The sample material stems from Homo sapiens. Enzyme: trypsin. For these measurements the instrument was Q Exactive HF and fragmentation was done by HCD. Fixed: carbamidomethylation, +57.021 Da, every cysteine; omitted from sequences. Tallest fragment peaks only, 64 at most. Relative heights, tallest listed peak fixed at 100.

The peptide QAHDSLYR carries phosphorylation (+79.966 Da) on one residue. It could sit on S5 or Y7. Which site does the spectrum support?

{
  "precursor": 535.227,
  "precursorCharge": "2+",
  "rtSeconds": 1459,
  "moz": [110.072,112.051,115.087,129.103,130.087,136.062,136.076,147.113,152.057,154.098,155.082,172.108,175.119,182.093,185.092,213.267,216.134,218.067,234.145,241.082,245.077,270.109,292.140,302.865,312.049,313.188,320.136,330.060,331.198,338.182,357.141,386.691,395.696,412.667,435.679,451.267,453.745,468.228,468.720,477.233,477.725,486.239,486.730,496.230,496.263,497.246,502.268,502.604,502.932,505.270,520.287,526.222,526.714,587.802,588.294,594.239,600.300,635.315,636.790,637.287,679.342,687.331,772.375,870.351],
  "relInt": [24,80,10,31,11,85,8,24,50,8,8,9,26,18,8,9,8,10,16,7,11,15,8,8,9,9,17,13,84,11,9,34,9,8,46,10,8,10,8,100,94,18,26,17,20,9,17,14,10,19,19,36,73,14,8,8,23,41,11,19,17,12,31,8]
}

So it is S5: QAHDS[Phospho]LYR. S5, not Y7, is consistent with y2 at 338.182 and y3 at 451.267.

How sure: 0.99
Fragment annotation: immonium H at 110.07 | immonium Y at 136.08 | a2 at 172.11 | y1 at 175.12 | b2-H2O at 182.09 | b3-NH3 at 320.14 | y2 at 338.18 | y6-H3PO4^2 at 386.69 | y6^2 at 435.68 | y3 at 451.27 | precursor-H3PO4^2 at 486.24 | y4-H3PO4 at 520.29 | precursor-H2O^2 at 526.22 | precursor-NH3^2 at 526.71 | y5-H3PO4 at 635.32 | y6-H3PO4 at 772.38 | y6 at 870.35